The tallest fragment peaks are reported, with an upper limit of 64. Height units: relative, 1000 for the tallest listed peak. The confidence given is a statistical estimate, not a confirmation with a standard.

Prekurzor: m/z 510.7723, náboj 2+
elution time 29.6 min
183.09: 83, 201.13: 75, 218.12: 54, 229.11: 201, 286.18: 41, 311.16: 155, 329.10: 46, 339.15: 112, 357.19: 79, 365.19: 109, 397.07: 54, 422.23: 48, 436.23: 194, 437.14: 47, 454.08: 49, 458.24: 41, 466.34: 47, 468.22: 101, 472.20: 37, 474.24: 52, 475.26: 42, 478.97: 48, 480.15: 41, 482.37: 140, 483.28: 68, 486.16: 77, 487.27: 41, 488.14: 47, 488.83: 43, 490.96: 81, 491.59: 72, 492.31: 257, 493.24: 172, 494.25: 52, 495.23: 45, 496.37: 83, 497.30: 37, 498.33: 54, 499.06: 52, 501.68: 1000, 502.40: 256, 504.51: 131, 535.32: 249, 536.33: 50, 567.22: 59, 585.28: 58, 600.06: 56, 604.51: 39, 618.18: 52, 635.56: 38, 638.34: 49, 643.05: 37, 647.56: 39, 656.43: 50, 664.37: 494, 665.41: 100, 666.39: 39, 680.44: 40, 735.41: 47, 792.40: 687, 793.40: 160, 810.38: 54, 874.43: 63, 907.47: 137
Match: LDGAEVAFAK
How sure: firm, 99%
PTMs: none
Formula: C46H73N11O15
Monoisotopic mass: 1019.5288 Da
Mass error: +1.3 ppm
Share of listed intensity explained: 61%
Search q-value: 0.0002
Neutral mass: 1019.530 Da
Peptide ends: one end was not made by the enzyme
Interpreted peaks: 501.68 is prec-18^2 | 792.40 is y8 | 664.37 is y6 | 535.32 is y5 | 229.11 is b2 | 436.23 is y4 | 793.40 is y8 13C | 907.47 is y9 | 339.15 is b4-18 | 365.19 is y3 | 468.22 is b5-18 | 665.41 is y6 13C | 357.19 is b4 | 486.16 is b5 | 874.43 is b9 | 567.22 is b6-18 | 585.28 is b6 | 218.12 is y2 | 656.43 is b7 | 536.33 is y5 13C | 638.34 is b7-18 | 735.41 is y7 | 437.14 is y4 13C | 329.10 is a4 | 458.24 is a5 | 286.18 is b3

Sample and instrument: The sample: run type: standard; material: synthetic tryptic peptide pool. Instrument and fragmentation method: Orbitrap Fusion ETD, CID. Fragment m/z values are accurate only to about 0.5. Material: synthetic peptides.